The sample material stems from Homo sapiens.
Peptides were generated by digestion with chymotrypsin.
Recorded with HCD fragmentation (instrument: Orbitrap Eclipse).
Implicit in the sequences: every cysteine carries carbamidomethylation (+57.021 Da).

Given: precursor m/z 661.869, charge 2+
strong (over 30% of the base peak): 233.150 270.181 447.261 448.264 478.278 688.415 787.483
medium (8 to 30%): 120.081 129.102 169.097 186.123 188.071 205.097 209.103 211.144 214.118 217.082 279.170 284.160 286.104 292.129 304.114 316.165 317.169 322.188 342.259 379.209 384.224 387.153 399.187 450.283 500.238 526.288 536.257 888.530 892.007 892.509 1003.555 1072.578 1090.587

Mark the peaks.
b2: 209.103
internal PI: 211.144
internal TD: 217.082
y2: 233.150
internal LGV: 270.181
internal TDS-H2O: 286.104
internal TDS: 304.114
b3: 322.188
b4: 379.209
a5: 450.283
b5: 478.278
internal PIVTD: 526.288
y5: 536.257
b7: 688.415
b8: 787.483
b9: 888.530
b10: 1003.555
b11-H2O: 1072.578
b11: 1090.587

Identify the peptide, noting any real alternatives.
AHLGVPIVTDSTL, confident

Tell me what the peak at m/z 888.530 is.
The signal at m/z 888.530 corresponds to b9, namely the first 9 residues (AHLGVPIVT), charge 1+.

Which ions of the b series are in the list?
b2, b3, b4, b5, b7, b8, b9, b10 and b11.

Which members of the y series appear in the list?
y2 and y5.